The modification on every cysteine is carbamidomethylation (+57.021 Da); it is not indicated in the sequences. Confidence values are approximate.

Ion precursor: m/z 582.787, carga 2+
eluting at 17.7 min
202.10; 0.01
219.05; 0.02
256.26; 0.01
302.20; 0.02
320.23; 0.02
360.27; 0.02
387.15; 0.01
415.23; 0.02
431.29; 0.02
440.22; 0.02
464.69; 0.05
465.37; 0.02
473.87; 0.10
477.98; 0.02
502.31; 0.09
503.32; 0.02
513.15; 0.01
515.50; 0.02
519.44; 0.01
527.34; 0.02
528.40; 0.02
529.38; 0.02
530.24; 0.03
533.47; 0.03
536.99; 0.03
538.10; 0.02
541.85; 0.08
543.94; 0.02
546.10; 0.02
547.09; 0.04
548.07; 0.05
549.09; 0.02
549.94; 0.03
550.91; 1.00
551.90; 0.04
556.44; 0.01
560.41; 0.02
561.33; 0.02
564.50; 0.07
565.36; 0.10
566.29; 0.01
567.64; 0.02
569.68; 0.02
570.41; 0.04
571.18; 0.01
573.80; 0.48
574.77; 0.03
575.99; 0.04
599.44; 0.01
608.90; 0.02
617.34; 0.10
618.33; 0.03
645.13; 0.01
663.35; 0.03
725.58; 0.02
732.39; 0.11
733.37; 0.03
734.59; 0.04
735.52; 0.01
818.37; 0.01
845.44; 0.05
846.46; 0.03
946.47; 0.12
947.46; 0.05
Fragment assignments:
p-H2O^2 573.80
y9 946.47
y7 732.39
y9^2 473.87
y6 617.34
y5 502.31
y8 845.44
y9 13C 947.46
y7 13C 733.37
b5-H2O 530.24
y8 13C 846.46
y6 13C 618.33
b6 663.35
b3 320.23
y5 13C 503.32
y3 360.27
b2 219.05
y4 431.29
Sequence: AM[Oxidation]TLDDAAGKR (99%)
Formula: C46H81N15O18S
Backbone bonds with an ion: 7 of 10
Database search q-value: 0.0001

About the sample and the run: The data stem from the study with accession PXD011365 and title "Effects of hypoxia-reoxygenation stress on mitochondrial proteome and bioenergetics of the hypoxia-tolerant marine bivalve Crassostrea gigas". The sample derives from Magallana gigas. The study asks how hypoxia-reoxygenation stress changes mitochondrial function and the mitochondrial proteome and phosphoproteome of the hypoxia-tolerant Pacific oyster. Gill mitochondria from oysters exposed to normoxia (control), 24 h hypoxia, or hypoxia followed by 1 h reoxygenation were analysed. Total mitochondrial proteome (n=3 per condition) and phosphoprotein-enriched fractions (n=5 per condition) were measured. Sample conditions: material: gill mitochondria; extract: phosphoprotein-enriched mitochondrial proteins. enzyme=trypsin. Fragmentation by CID. Expect fragment mass errors of up to 0.5 m/z.